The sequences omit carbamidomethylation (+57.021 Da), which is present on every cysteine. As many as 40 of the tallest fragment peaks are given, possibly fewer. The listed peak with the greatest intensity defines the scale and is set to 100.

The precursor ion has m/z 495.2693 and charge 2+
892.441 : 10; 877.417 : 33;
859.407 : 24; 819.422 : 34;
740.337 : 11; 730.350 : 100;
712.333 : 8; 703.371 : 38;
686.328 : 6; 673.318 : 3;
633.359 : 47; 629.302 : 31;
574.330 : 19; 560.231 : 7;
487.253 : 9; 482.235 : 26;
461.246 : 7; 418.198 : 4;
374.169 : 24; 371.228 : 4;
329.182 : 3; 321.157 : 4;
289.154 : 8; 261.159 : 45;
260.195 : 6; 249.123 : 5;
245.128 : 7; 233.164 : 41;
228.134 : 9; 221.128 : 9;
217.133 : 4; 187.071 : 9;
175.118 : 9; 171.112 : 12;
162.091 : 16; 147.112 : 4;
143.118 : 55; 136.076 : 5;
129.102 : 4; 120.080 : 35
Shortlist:
1) GLGEPFEIK	99%
Modified residues: none | Share of listed intensity explained: 37% | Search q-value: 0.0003 | Neutral mass: 988.524 Da | Stretches of unproven order: G1-L2, P5-E7
Peaks accounted for:
- y1, 147.11
- y2, 260.20
- y5, 633.36
- y7, 819.42
- b2, 171.11
- b3, 228.13
- y1-18, 129.10
- y3-18, 371.23
- b7-18, 712.33
- a2, 143.12
- int GE, 187.07
- int PF-28, 217.13
- int PF, 245.13
- int EPF, 374.17
- int PFEI, 487.25
- immonium F, 120.08

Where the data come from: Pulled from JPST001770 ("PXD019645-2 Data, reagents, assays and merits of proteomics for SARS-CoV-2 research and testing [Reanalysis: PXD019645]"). Protein digestion was performed with trypsin. The data come from Orbitrap Fusion Lumos.